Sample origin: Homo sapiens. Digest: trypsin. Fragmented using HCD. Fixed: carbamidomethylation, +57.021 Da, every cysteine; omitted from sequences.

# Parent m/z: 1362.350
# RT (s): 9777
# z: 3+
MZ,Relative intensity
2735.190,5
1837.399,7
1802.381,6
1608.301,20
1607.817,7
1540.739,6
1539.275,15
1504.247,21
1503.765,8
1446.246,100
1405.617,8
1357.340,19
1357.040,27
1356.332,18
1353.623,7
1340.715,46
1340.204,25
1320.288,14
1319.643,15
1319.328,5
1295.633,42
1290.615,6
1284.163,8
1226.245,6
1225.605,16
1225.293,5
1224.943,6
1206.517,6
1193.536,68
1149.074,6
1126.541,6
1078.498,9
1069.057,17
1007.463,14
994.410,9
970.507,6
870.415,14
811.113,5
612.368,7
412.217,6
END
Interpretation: KAPDAGGCLHADPDLGVLCPTGCQLQEALLQQERPIR via the M+1 peak
Estimated probability: 90%
Other contenders: none
Modified residues: only the fixed ones
Intensity explained: 65%
Observed mass: 4084.028 Da (M+1 peak)
Residues whose order the peaks leave open: K1-A2, P3-D4, A5-L9, L15-L18, P20-E27, A28-R37
Peak identities:
412.217: b4+
612.368: y10++
870.415: b9+
1007.463: b10+
1069.057: y18++
1078.498: b11+
1149.074: y19++
1193.536: b12+
1290.615: b13+
1295.633: y35+++
1340.204: y23++
1340.715: y23++ 13C
1356.332: prec-NH3+++
1405.617: b14+
1446.246: y25++
1503.765: y26++
1539.275: y27++
1607.817: y28++